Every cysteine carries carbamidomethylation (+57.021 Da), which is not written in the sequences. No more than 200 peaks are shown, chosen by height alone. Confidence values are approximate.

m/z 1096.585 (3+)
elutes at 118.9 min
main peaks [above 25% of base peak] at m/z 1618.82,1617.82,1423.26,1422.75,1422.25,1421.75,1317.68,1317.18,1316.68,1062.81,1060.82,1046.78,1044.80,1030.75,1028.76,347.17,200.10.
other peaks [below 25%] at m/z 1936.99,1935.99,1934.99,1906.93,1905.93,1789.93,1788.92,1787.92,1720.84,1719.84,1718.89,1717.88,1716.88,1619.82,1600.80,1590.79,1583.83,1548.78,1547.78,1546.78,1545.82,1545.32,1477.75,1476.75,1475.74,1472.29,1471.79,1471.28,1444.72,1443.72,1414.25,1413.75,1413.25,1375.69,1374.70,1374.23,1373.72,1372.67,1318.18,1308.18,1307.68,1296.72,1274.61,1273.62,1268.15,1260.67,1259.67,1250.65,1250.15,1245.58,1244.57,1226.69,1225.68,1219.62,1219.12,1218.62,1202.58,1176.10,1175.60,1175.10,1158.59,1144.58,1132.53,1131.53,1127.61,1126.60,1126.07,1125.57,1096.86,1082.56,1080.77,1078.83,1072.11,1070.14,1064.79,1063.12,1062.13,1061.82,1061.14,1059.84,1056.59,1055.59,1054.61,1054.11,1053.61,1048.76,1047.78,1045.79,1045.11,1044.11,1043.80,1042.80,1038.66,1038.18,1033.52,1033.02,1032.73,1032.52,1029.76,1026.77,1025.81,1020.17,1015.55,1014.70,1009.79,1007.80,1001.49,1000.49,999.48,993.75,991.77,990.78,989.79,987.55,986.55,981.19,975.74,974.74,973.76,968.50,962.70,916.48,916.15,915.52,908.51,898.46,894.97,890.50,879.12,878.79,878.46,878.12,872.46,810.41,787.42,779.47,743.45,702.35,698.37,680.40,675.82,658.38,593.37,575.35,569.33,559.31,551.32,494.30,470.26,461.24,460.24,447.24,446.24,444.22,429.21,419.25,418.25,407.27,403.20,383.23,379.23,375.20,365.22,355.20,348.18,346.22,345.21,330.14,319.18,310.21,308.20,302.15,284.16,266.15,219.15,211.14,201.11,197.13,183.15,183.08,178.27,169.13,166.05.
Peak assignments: [(345.21, "y3"), (460.24, "y4"), (559.31, "y5"), (658.38, "y6"), (787.42, "y7"), (915.52, "y8"), (986.55, "y9"), (1259.67, "y11"), (1374.70, "y12"), (1475.74, "y13"), (1546.78, "y14"), (1617.82, "y15"), (1716.88, "y16"), (1787.92, "y17"), (1934.99, "y18"), (1032.52, "y19^2"), (1125.57, "y21^2"), (1175.10, "y22^2"), (1218.62, "y23^2"), (1268.15, "y24^2"), (1316.68, "y25^2"), (1421.75, "y27^2"), (1471.28, "y28^2"), (981.19, "y28^3"), (200.10, "b2"), (347.17, "b3"), (446.24, "b4"), (1600.80, "y15-NH3"), (1307.68, "y25-H2O^2"), (1413.25, "y27-NH3^2"), (183.08, "b2-NH3"), (330.14, "b3-NH3"), (429.21, "b4-NH3"), (319.18, "a3"), (418.25, "a4"), (169.13, "VP-CO internal"), (183.15, "PL-CO internal"), (197.13, "VP internal"), (211.14, "PL internal"), (266.15, "PVS-H2O internal"), (284.16, "PVS internal"), (308.20, "PLP internal"), (310.21, "VPL internal"), (375.20, "QFV internal"), (383.23, "PVSV internal"), (407.27, "VPLP internal"), (470.26, "PVSVS internal"), (494.30, "PLPVS internal"), (569.33, "PVSVSV internal"), (593.37, "PLPVSV internal"), (201.11, "b2 isotope"), (346.22, "y3 isotope"), (348.18, "b3 isotope"), (419.25, "a4 isotope"), (447.24, "b4 isotope"), (461.24, "y4 isotope"), (987.55, "y9 isotope"), (1033.02, "y19^2 isotope"), (1033.52, "y19^2 2nd isotope"), (1126.07, "y21^2 isotope"), (1175.60, "y22^2 isotope"), (1176.10, "y22^2 2nd isotope"), (1219.12, "y23^2 isotope"), (1219.62, "y23^2 2nd isotope"), (1260.67, "y11 isotope"), (1308.18, "y25-H2O^2 isotope"), (1317.18, "y25^2 isotope"), (1317.68, "y25^2 2nd isotope"), (1318.18, "y25^2 3rd isotope"), (1375.69, "y12 isotope"), (1413.75, "y27-NH3^2 isotope"), (1414.25, "y27-NH3^2 2nd isotope"), (1422.25, "y27^2 isotope"), (1422.75, "y27^2 2nd isotope"), (1423.26, "y27^2 3rd isotope"), (1471.79, "y28^2 isotope"), (1472.29, "y28^2 2nd isotope"), (1476.75, "y13 isotope"), (1477.75, "y13 2nd isotope"), (1547.78, "y14 isotope"), (1548.78, "y14 2nd isotope"), (1618.82, "y15 isotope"), (1619.82, "y15 2nd isotope"), (1717.88, "y16 isotope"), (1718.89, "y16 2nd isotope"), (1788.92, "y17 isotope"), (1789.93, "y17 2nd isotope"), (1935.99, "y18 isotope"), (1936.99, "y18 2nd isotope")]
Proposed sequence: AQFVPLPVSVSVEFAVAATDCIAKEVVDPTK, highly likely, 90%
Chemical formula: C149H239N35O46S | Calculated monoisotopic mass: 3286.7159 Da | Backbone bonds with an ion: 24 of 30 | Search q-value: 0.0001 | Taxon: Bos taurus

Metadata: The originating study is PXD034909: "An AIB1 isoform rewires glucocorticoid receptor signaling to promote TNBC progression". Species sampled: Homo sapiens. Sample details: strain: HEK-293T; material: cells; genotype: transient overexpression of murine AIB1 exon 5 skipped isoform (AIB1∆5); time: 24 h after transfection; treatment: pull-down with anti-AIB1 antibody; extract: AIB1 immunoprecipitate. Digestion of the proteins employed trypsin. Mass spectrometer Orbitrap Fusion Lumos, fragmentation HCD.